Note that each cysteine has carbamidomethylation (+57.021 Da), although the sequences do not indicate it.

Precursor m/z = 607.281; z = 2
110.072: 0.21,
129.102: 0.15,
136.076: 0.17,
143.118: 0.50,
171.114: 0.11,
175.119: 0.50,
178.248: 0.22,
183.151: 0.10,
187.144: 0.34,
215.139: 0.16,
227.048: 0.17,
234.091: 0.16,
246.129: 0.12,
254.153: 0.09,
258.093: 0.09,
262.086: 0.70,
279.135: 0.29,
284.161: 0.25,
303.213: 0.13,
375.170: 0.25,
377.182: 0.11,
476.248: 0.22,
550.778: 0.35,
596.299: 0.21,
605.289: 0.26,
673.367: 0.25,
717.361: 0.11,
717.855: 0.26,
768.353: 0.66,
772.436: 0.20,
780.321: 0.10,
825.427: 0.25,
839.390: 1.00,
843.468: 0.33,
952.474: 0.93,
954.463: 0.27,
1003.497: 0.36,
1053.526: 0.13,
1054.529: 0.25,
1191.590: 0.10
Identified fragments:
y1 +R	175.119
y3 +SD	377.182
y4 +V	476.248
y5 +E	605.289
y6 +Y	768.353
y7 +A	839.390
y8 +L	952.474
b2 +TC	262.086
b3 +L	375.170
a2	234.091
imm. Y	136.076
First choice: TCLAYEVSDR (prob. 0.99)
Formula: C50H80N14O19S
Calculated monoisotopic mass: 1212.5445 Da
Intensity explained: 45%
Cleavages seen: 7 of 9
Stretches of unproven order: T1-C2, S8-D9
Likely co-fragmented peptide: LPCAVAQEVAR (2+, m/z 607.32): y6 673.367, y7 772.436, y8 843.468, y9 1003.497

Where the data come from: Source species: Moorella thermoacetica ATCC 39073. Peptides were generated by digestion with trypsin. Spectra from Orbitrap Fusion Lumos, fragmentation method HCD.